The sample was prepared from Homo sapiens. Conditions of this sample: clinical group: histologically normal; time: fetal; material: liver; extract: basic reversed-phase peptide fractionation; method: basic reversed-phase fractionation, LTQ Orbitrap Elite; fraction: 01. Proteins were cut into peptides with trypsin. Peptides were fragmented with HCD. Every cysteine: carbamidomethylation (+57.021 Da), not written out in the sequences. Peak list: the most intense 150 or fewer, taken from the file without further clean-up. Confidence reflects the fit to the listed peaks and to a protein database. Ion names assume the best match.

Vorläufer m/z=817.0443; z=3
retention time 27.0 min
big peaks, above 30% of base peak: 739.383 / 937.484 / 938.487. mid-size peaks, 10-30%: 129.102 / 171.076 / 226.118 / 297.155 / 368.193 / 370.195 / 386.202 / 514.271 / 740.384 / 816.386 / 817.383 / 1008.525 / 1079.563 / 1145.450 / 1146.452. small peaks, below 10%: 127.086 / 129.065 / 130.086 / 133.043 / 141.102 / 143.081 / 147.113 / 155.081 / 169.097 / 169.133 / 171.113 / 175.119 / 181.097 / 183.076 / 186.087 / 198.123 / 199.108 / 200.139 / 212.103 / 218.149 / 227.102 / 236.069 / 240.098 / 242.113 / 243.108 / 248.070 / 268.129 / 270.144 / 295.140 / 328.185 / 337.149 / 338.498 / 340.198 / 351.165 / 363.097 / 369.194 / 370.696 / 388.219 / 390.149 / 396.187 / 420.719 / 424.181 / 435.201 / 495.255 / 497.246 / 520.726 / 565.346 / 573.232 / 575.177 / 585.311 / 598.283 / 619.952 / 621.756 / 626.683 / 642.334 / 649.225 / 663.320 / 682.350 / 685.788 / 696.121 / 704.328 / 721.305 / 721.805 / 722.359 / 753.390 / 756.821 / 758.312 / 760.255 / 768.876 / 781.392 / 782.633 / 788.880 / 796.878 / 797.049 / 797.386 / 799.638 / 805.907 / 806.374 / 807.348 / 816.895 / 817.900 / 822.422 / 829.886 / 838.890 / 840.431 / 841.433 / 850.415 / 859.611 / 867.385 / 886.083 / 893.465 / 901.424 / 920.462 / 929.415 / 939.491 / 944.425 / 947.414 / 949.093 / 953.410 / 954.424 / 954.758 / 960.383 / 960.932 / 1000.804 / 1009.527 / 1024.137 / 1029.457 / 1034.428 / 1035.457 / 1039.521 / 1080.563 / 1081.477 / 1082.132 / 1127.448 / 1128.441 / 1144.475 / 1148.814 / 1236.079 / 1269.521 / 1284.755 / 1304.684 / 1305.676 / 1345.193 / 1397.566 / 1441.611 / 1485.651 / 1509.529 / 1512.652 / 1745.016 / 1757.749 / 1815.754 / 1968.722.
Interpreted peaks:
937.484 → y9
739.383 → y7
938.487 → y9 isotope
370.195 → y7++
226.118 → int(QP)
1145.450 → b11
297.155 → int(PQA)
514.271 → y4
368.193 → b4-H2O
1008.525 → y10
1079.563 → y11
386.202 → b4
740.384 → y7 isotope
1146.452 → b11 isotope
175.119 → y1
155.081 → int(PG)
127.086 → b3-H2O++
199.108 → int(PT)
171.113 → int(PT-CO)
1512.652 → b15
721.305 → b14++
642.334 → y6
1127.448 → b11-H2O
1080.563 → y11 isotope
143.081 → int(AA)
575.177 → int(PDCSN(+0.98))
198.123 → int(QP-CO)
200.139 → b2
598.283 → b6
920.462 → y9-NH3
133.043 → imm C(cam)
497.246 → y4-NH3
939.491 → y9 2nd isotope
270.144 → int(APT)
585.311 → y5
960.383 → b9
685.788 → b13++
721.805 → b14++ isotope
1304.684 → y13
1009.527 → y10 isotope
722.359 → y7-NH3
420.719 → y8++
248.070 → int(CS)
370.696 → y7++ isotope
1441.611 → b14
756.821 → b15++
840.431 → y8
621.756 → b12++
841.433 → y8 isotope
169.097 → int(AP)
181.097 → int(PT-H2O)
758.312 → b7
129.065 → int(GA)
186.087 → int(GQ)
243.108 → int(QN)
1081.477 → y21-NH3++
141.102 → int(AP-CO)
369.194 → b4-H2O isotope
822.422 → y8-H2O
573.232 → b11++
363.097 → int(DCS)
Top hit: AKADPDCSN(+0.98)GQPQAAPTPGAPQNR
How sure: 0.95
Mods: deamidation on N9 | Monoisotopic mass: 2448.1088 Da | Mass error: +0.9 ppm